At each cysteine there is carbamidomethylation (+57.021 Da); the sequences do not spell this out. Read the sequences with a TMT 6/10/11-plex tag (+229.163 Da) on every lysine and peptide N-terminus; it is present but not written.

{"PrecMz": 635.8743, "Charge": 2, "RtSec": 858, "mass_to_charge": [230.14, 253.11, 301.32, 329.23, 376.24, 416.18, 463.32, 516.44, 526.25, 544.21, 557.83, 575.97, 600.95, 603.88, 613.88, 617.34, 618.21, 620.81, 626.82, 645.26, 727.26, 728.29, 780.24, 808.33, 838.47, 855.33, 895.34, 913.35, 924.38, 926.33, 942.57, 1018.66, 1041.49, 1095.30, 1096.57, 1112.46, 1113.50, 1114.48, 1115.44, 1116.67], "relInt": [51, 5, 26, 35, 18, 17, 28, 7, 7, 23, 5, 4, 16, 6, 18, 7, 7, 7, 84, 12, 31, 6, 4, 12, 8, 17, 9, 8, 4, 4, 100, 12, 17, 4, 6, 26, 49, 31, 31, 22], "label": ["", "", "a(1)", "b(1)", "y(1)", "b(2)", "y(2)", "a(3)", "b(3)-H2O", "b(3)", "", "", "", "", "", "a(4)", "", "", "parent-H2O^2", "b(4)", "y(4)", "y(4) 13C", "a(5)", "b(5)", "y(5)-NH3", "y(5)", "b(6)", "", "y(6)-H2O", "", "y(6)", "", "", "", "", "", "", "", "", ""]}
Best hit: VSQTYSK
ID confidence: secure, 99%
Precursor mass error: +0.5 ppm
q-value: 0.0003
Species: Homo sapiens
Neutral mass: 1269.734 Da

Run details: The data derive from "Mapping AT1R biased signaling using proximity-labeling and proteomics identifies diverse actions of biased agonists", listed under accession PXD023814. Organism of origin: Homo sapiens. Sample details: material: cells (streptavidin-enriched proximity-labeled proteins); genotype: doxycycline-inducible AT1R-APEX overexpression; extract: biotin-streptavidin enrichment; method: TMT multiplexed labeling, Orbitrap. Proteins were digested with trypsin. The peptide ions were fragmented by CID. Low-resolution MS/MS; allow 0.5 m/z on fragment masses.